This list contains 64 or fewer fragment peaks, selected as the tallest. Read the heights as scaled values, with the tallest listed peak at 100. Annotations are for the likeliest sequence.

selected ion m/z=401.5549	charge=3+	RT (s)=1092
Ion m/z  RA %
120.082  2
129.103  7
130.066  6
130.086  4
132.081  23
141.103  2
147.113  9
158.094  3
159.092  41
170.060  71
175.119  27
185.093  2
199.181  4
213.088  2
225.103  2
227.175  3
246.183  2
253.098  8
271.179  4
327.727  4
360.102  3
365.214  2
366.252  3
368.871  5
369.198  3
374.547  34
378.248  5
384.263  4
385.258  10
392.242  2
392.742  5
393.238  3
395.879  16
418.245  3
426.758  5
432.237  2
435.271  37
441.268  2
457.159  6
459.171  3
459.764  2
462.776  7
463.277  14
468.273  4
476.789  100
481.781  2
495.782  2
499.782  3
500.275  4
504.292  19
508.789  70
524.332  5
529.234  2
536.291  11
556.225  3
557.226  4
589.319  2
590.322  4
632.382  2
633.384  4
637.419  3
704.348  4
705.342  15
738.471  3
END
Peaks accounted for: 175.12: y1, 385.26: y3, 271.18: y4²⁺, 327.73: y5²⁺, 378.25: y6²⁺, 435.27: y7²⁺, 508.79: y8²⁺, 158.09: y1-NH3, 524.33: y4-NH3, 637.42: y5-NH3, 738.47: y6-NH3, 426.76: y7-NH3²⁺, 476.79: y8-CH4SO²⁺, 499.78: y8-H2O²⁺, 500.28: y8-NH3²⁺, 395.88: prec-NH3³⁺, 159.09: immonium W
Peptide call: WM[+15.9949]NTIRPLR
Est. probability: 99%
Modifications: oxidation on M2; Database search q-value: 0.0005; Observed mass: 1201.643 Da; Residues the ladder does not order: P7-L8

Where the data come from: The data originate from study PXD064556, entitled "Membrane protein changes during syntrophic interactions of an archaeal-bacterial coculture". Species listed for the study: Nitratidesulfovibrio vulgaris str. Hildenborough and Methanococcus maripaludis S2. The protease here was trypsin. The spectra come from Orbitrap Exploris 480, and fragmentation was by HCD.